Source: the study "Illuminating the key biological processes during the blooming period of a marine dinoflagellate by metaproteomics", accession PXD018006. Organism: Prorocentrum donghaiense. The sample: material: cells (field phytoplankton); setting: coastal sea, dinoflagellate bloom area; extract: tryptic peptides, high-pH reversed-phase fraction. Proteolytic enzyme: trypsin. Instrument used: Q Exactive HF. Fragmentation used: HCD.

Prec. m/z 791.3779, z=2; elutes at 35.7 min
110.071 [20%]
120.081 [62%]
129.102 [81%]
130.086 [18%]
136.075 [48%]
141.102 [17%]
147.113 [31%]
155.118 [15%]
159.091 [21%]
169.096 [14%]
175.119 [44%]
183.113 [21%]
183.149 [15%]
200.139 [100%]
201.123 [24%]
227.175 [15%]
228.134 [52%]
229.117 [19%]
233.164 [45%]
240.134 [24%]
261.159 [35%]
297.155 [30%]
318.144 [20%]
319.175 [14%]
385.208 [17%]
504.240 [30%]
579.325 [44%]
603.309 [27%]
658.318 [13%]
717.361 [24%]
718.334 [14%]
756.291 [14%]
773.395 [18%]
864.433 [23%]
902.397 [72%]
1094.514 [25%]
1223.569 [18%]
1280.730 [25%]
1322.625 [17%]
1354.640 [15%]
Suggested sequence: NISFTVW[+15.9949]DVGGQDK (35%)
Precursor neutral mass: 1580.741 Da
Peaks accounted for: 120.081: imm(F), 129.102: y1-H2O+, 130.086: y1-NH3+, 147.113: y1+, 159.091: imm(W), 183.113: IS-H2O internal, 200.139: a2+, 201.123: IS internal, 228.134: b2+, 297.155: b3-H2O+, 504.240: y5+, 603.309: y6+, 718.334: y7+, 864.433: b7+, 902.397: y8-H2O+, 1354.640: y12+